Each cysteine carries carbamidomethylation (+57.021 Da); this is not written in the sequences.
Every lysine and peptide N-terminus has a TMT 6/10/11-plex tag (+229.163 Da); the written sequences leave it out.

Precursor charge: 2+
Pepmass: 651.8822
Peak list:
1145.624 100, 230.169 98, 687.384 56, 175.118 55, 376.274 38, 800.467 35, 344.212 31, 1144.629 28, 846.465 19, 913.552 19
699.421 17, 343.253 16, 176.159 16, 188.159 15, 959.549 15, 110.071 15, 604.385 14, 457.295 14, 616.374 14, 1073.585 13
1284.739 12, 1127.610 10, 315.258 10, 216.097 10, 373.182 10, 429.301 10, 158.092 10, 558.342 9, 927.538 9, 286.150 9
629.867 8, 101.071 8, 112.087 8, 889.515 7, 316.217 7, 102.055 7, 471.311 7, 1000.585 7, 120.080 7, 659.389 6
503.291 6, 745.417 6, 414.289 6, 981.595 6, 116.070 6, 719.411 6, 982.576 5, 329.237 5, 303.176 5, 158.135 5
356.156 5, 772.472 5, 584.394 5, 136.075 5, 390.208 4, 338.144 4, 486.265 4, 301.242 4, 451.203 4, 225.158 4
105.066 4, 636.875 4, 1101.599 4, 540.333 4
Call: NLTEILSQR (99%)
Mods: only the fixed ones | Elemental formula: C53[13C]4H100N15[15N]O18 | Monoisotopic mass: 1301.7506 Da | Residues whose order the peaks leave open: none
Ion assignments:
immonium Q 101.07
immonium E 102.06
immonium R-NH3 112.09
y1-NH3+ 158.09
y1+ 175.12
cleaved tag 230.17
y2-NH3+ 286.15
y2+ 303.18
a1+ 316.22
b1+ 344.21
y3-NH3+ 373.18
y3+ 390.21
a2+ 429.30
b2+ 457.30
y4-NH3+ 486.27
y4+ 503.29
b3-H2O+ 540.33
b3+ 558.34
y5+ 616.37
a4+ 659.39
b4+ 687.38
y6+ 745.42
a5+ 772.47
b5+ 800.47
y7+ 846.47
b6+ 913.55
y8+ 959.55
b7-H2O+ 982.58
b7+ 1000.59

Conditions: Taxonomy: Nematostella vectensis. Sample conditions: material: decellularized mesoglea (extracellular matrix). The peptides result from digestion with trypsin. Spectra from Q Exactive.